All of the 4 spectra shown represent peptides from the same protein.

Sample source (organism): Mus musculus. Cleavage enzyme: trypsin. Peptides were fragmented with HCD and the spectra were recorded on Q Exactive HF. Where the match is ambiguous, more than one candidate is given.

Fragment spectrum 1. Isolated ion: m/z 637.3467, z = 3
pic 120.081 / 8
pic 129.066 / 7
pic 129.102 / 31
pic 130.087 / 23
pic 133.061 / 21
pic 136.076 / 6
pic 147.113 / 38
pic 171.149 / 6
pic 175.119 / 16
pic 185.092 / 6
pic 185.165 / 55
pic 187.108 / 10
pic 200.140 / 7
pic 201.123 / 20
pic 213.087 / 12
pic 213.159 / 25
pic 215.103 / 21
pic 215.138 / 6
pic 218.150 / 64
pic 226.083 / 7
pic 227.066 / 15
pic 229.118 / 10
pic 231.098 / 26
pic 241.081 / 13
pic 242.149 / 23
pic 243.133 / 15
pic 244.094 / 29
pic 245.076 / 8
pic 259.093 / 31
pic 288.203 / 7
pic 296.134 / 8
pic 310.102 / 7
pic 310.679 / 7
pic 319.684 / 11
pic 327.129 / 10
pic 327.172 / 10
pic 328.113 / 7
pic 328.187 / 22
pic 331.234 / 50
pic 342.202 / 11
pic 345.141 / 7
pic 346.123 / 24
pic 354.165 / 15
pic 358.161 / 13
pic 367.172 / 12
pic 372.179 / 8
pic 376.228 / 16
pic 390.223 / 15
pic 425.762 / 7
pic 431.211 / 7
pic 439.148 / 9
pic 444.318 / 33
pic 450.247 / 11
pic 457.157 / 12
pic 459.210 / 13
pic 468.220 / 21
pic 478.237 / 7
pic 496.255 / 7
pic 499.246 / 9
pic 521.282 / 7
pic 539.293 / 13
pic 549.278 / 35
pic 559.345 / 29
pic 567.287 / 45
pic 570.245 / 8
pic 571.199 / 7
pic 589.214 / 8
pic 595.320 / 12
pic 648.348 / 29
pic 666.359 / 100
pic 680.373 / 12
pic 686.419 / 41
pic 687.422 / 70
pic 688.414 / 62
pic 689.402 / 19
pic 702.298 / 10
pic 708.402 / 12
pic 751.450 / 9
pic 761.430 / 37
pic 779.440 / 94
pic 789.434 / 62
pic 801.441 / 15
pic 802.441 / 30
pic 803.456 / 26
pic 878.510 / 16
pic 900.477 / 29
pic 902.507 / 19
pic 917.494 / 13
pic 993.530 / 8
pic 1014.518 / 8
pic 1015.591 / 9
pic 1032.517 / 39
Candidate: ATGHTVVLVDQTEDILAK
P(correct): 0.99
Explained peaks: 129.102 y1-18, 130.087 y1-17, 147.113 y1, 185.165 int VL-28, 187.108 int VD-28, 200.140 y2-18, 201.123 y2-17, 213.087 int TE-18, 213.159 int VL, 215.103 int VD, 218.150 y2, 227.066 int ED-18, 229.118 int DI, 231.098 int TE, 244.094 int DQ, 245.076 int ED, 296.134 int TGH, 327.129 int DQT-18, 328.113 int TED-18, 328.187 int LVD, 331.234 y3, 342.202 int DIL, 345.141 int DQT, 346.123 int TED, 358.161 int EDI, 367.172 b4, 390.223 b8(2+), 444.318 y4, 450.247 y8-18(2+), 459.210 int TEDI, 468.220 b5, 539.293 a6, 549.278 b6-18, 559.345 y5, 567.287 b6, 648.348 b7-18, 666.359 b7, 751.450 a8, 761.430 b8-18, 779.440 b8, 789.434 y7, 878.510 b9, 917.494 y8, 993.530 b10, 1014.518 y9-18, 1032.517 y9

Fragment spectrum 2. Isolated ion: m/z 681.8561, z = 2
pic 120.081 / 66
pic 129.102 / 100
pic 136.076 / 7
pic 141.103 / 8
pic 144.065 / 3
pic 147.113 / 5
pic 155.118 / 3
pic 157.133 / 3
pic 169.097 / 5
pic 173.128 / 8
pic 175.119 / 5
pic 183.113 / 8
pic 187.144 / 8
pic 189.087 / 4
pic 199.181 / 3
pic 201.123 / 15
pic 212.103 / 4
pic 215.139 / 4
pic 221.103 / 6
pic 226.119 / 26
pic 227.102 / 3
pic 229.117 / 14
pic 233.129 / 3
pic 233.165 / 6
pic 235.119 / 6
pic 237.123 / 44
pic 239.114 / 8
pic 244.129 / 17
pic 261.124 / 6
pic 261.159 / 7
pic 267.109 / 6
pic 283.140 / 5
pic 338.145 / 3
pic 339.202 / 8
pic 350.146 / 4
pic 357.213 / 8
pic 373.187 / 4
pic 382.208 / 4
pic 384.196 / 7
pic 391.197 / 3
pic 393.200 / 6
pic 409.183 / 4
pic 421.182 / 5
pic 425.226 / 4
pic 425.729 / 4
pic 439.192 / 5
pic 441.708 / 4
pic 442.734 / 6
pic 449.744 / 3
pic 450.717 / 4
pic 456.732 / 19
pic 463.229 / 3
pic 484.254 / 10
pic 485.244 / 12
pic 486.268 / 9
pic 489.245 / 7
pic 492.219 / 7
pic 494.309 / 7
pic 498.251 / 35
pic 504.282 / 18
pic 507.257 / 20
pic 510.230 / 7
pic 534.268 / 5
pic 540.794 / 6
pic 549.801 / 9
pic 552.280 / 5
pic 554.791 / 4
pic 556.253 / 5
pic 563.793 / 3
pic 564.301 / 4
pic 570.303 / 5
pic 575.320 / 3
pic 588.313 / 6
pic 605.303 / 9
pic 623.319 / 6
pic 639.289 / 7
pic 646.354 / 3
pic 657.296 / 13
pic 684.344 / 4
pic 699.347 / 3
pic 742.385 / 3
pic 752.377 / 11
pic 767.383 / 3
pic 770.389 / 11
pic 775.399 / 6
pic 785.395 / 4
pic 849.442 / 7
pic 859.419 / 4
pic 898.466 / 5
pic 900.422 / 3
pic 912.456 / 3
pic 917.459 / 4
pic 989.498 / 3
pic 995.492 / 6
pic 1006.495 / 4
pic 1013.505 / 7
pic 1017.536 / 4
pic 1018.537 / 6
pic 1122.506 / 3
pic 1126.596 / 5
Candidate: LDKFAAEHTIFA
P(correct): 0.99
Explained peaks: 120.081 imm. F, 201.123 a2, 229.117 b2, 237.123 y2, 338.145 int AEH, 339.202 b3-18, 357.213 b3, 391.197 int DKF, 409.183 int AAEH, 439.192 int AEHT, 456.732 b8(2+), 486.268 b4-18, 498.251 b9-18(2+), 504.282 b4, 507.257 b9(2+), 554.791 b10-18(2+), 563.793 b10(2+), 570.303 y5-18, 575.320 b5, 588.313 y5, 646.354 b6, 699.347 y6-18, 770.389 y7-18, 775.399 b7, 859.419 y8, 912.456 b8, 995.492 b9-18, 1006.495 y9, 1013.505 b9, 1126.596 b10

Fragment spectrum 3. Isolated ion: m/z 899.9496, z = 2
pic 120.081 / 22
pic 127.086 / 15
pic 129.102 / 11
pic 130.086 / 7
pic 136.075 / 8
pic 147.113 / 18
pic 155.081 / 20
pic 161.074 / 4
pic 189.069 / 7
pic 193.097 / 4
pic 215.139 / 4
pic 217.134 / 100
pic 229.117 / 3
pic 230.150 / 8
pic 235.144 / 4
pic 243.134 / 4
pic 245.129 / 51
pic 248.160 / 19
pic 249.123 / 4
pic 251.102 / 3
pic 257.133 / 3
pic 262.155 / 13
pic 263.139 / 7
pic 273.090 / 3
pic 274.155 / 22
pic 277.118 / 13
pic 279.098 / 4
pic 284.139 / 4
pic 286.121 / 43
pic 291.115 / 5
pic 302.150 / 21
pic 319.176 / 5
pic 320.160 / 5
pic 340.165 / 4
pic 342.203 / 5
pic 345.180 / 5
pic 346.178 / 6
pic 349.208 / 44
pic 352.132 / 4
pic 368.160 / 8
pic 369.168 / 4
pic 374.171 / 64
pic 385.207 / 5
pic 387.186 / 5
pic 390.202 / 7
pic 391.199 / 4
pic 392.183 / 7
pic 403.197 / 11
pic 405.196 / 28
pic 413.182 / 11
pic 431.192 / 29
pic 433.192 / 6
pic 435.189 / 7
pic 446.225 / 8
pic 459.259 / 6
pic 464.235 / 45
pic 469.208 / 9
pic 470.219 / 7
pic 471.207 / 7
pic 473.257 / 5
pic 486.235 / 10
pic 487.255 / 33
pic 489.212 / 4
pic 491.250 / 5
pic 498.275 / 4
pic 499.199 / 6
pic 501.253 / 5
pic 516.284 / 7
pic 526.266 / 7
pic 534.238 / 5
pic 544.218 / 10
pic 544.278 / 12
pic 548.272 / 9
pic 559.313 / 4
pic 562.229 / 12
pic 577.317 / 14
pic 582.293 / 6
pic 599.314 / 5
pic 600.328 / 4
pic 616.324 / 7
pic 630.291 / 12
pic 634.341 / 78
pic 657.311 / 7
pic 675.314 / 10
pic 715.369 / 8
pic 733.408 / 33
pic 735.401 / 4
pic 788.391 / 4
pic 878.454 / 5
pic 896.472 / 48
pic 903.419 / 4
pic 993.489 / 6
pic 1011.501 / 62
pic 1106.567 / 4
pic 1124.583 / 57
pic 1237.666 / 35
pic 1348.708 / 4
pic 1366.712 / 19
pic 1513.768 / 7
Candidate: MGPFELLDYVGLDTTK
P(correct): 0.99
Explained peaks: 120.081 imm. F, 127.086 int GP-28, 129.102 y1-18, 130.086 y1-17, 136.075 imm. Y, 147.113 y1, 155.081 int GP, 161.074 a2, 189.069 b2, 215.139 int EL-28, 217.134 int PF-28, 229.117 int LD, 230.150 y2-18, 235.144 int YV-28, 243.134 int EL, 245.129 int PF, 248.160 y2, 249.123 int FE-28, 251.102 int DY-28, 263.139 int YV, 277.118 int FE, 279.098 int DY, 286.121 b3, 302.150 int GPF, 320.160 int YVG, 342.203 int LLD, 349.208 y3, 374.171 int PFE, 385.207 int VGLD, 387.186 int GLDT, 390.202 int FEL, 392.183 int LDY, 405.196 a4, 431.192 int GPFE, 433.192 b4, 435.189 int DYVG, 446.225 y4-18, 464.235 y4, 487.255 int PFEL, 491.250 int LDYV, 534.238 a5, 544.218 b5-18, 559.313 y5-18, 562.229 b5, 577.317 y5, 616.324 y6-18, 634.341 y6, 657.311 b6-18, 675.314 b6, 715.369 int PFELLD, 733.408 y7, 878.454 y8-18, 896.472 y8, 903.419 b8, 993.489 y9-18, 1011.501 y9, 1106.567 y10-18, 1124.583 y10, 1237.666 y11, 1348.708 y12-18, 1366.712 y12, 1513.768 y13

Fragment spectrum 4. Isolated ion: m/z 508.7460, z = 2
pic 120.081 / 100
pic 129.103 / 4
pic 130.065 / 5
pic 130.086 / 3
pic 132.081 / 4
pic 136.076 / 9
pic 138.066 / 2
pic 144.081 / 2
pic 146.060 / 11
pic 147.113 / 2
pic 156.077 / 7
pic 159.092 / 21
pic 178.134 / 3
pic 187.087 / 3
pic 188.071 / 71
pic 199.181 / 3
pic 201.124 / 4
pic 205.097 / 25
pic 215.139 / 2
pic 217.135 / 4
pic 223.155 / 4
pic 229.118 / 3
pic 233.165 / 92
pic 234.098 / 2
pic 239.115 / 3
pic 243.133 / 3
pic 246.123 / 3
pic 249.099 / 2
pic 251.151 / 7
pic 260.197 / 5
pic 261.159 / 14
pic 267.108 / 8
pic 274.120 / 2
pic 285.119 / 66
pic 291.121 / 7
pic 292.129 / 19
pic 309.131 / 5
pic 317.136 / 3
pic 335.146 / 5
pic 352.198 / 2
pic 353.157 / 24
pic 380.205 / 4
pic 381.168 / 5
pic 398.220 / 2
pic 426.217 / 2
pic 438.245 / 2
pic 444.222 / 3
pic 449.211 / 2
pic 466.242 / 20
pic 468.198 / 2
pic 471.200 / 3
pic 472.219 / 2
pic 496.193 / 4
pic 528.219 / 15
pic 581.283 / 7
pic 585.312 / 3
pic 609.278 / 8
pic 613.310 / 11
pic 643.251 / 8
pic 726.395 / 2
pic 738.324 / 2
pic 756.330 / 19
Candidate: FILDGWHE
P(correct): 0.99
Explained peaks: 120.081 imm. F, 159.092 imm. W, 201.124 int LD-28, 229.118 int LD, 233.165 a2, 261.159 b2, 267.108 y2-18, 285.119 y2, 381.168 int GWH, 426.217 b7-18(2+), 471.200 y3, 472.219 int LDGW, 496.193 int DGWH, 528.219 y4, 643.251 y5, 738.324 y6-18, 756.330 y6

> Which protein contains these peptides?
Hydroxyacyl-coenzyme A dehydrogenase, mitochondrial (Hadh, Q61425).

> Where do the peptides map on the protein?
ATGHTVVLVDQTEDILAK (48-65), LDKFAAEHTIFA (134-145), MGPFELLDYVGLDTTK (256-271), FILDGWHE (272-279).

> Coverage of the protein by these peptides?
54 of 314 residues, which is 17%.